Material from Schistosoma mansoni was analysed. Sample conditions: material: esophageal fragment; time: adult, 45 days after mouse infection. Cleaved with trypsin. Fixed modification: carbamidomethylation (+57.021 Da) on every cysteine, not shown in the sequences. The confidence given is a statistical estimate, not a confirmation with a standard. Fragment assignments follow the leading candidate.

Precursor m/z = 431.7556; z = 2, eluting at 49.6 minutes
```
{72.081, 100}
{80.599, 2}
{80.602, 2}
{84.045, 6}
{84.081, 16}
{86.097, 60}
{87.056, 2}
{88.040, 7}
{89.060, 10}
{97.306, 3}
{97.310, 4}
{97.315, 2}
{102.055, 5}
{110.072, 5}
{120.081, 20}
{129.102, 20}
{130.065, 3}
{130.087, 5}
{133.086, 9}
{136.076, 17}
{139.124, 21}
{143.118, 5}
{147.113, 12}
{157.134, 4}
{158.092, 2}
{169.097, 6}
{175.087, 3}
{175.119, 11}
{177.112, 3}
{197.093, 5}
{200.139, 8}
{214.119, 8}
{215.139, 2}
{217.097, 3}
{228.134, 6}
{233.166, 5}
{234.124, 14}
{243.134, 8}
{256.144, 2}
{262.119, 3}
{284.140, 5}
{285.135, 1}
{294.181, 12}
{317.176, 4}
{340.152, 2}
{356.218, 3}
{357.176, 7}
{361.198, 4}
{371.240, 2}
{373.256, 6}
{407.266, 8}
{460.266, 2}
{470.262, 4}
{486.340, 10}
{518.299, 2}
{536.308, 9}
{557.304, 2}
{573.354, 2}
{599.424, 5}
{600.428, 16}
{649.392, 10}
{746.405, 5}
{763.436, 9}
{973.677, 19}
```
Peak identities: y1 +K (147.113) | y2 +F (294.181) | y3 +L (407.266) | y4 +E (536.308) | y5 +I (649.392) | y6 +N (763.436) | b2 +VN (214.119) | y1-H2O (129.102) | y1-NH3 (130.087) | y4-H2O (518.299) | y6-NH3 (746.405) | b2-NH3 (197.093) | NI-CO internal (200.139) | IE-CO internal (215.139) | NI internal (228.134) | IE internal (243.134) | IEL internal (356.218) | NIE internal (357.176) | NIEL internal (470.262) | imm(V) (72.081) | imm(E-H2O) (84.045) | imm(K-NH3) (84.081) | imm(L/I) (86.097) | imm(N) (87.056) | imm(E) (102.055) | imm(F) (120.081)
Likeliest peptide: VNIELFK - 99%
Chemical formula: C41H67N9O11 | Calculated mass: 861.4960 Da | Share of listed intensity explained: 61% | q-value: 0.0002 | Protein: Putative carboxypeptidase regulatory region-containing (A0A3Q0KNW9) | Residues: 907-913 | Taxon: Schistosoma mansoni | Measured neutral mass: 861.497 Da